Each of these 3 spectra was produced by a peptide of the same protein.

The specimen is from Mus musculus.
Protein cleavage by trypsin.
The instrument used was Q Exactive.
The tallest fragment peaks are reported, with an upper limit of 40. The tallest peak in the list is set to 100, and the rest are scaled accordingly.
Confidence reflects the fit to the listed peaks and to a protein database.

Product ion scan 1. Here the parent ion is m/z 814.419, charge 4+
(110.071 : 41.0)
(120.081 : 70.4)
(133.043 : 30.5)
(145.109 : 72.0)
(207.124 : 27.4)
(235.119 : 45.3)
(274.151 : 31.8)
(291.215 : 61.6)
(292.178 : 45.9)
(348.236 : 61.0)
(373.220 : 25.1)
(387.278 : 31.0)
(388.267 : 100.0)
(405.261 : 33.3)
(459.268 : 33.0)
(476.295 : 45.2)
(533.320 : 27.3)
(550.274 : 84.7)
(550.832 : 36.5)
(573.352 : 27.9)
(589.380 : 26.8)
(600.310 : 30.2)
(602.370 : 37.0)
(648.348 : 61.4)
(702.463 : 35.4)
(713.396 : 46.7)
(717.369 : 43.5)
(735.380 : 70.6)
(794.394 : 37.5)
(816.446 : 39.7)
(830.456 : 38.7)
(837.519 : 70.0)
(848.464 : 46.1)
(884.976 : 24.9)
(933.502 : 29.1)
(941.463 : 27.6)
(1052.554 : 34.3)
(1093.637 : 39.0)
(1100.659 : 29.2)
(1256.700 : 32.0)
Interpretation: [iTRAQ4plex]-FIQDSIFGLC[Carbamidomethyl]PHM[Oxidation]TEDNK[iTRAQ4plex]DLIQGK[iTRAQ4plex], probability 99%
Fragment matches: 145.109: intact tag | 735.380: b5 | 120.081: imm. F | 291.215: y1 | 648.348: b4 | 348.236: y2 | 848.464: b6 | 292.178: b1 | 235.119: PH internal | 476.295: y3 | 717.369: b5-H2O | 110.071: imm. H | 830.456: b6-H2O | 602.370: y8(2+) | 702.463: y5 | 1052.554: b8 | 405.261: b2 | 459.268: y3-NH3 | 133.043: imm. C(cam) | 207.124: PH-CO internal | 533.320: b3 | 589.380: y4

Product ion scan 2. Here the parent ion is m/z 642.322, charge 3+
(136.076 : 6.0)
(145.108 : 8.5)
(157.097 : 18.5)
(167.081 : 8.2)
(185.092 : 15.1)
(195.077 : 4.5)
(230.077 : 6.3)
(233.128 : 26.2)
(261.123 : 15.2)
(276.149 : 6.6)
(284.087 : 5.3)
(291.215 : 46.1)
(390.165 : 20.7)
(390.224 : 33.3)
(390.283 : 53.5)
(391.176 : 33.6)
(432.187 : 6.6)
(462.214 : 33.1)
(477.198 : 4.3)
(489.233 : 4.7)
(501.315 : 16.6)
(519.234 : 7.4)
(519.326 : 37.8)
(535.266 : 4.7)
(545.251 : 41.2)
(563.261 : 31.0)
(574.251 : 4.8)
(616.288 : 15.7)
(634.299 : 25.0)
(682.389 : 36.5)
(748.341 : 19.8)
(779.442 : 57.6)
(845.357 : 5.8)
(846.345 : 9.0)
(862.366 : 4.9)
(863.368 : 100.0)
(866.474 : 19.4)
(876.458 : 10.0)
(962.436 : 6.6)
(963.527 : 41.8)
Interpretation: [iTRAQ4plex]-MDATANDVPSPYEVK[iTRAQ4plex], probability 99%
Fragment matches: 863.368: b7 | 779.442: y5 | 390.283: y2 | 291.215: y1 | 963.527: y7 | 545.251: b4-H2O | 519.326: y3 | 682.389: y4 | 391.176: b2 | 390.224: y5(2+) | 462.214: b3 | 563.261: b4 | 233.128: PY-CO internal | 634.299: b5 | 390.165: PYE internal | 748.341: b6 | 866.474: y6 | 157.097: PS-CO internal | 501.315: y3-H2O | 616.288: b5-H2O | 261.123: PY internal | 185.092: PS internal | 846.345: b7-NH3 | 145.108: intact tag | 167.081: PS-H2O internal | 962.436: b8 | 276.149: b1 | 230.077: ND internal | 136.076: imm. Y | 845.357: b7-H2O | 574.251: PSPYE internal | 535.266: a4 | 489.233: PYEV internal | 477.198: SPYE internal

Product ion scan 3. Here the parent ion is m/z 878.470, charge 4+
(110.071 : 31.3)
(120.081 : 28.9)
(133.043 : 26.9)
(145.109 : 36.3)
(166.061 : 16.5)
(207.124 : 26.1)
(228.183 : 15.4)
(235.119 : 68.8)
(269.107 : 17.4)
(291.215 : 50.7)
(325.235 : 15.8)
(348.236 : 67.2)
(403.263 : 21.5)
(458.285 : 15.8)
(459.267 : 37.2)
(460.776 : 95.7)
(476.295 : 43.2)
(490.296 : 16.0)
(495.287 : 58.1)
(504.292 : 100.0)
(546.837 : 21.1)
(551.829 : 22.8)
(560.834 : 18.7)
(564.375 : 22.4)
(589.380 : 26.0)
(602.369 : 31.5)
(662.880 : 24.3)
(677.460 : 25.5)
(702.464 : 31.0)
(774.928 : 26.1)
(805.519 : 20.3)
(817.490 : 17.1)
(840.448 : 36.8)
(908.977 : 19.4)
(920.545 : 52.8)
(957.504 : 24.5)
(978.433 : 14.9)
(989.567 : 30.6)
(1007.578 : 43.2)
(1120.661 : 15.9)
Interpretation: [iTRAQ4plex]-K[iTRAQ4plex]FIQDSIFGLC[Carbamidomethyl]PHMTEDNK[iTRAQ4plex]DLIQGK[iTRAQ4plex], probability 99%
Fragment matches: 504.292: b6(2+) | 460.776: b5(2+) | 235.119: PH internal | 348.236: y2 | 495.287: b6-H2O(2+) | 920.545: b5 | 291.215: y1 | 1007.578: b6 | 476.295: y3 | 459.267: y3-NH3 | 840.448: y12(2+) | 145.109: intact tag | 602.369: y8(2+) | 110.071: imm. H | 702.464: y5 | 989.567: b6-H2O | 120.081: imm. F | 133.043: imm. C(cam) | 774.928: y11(2+) | 207.124: PH-CO internal | 589.380: y4 | 677.460: b3 | 957.504: y14(2+) | 662.880: b9(2+) | 551.829: b7-H2O(2+) | 564.375: b2 | 403.263: b4(2+) | 805.519: b4 | 908.977: y13(2+) | 560.834: b7(2+) | 269.107: HM internal | 817.490: y6 | 1120.661: b7 | 458.285: y3-H2O

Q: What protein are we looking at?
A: Protein disulfide-isomerase A3 (Pdia3, P27773).

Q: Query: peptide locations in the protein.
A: KFIQDSIFGLCPHMTEDNKDLIQGK (234-258), FIQDSIFGLCPHMTEDNKDLIQGK (235-258), MDATANDVPSPYEVK (434-448).

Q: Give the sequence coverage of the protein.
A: Sequence coverage is 8% (40 of 505 residues).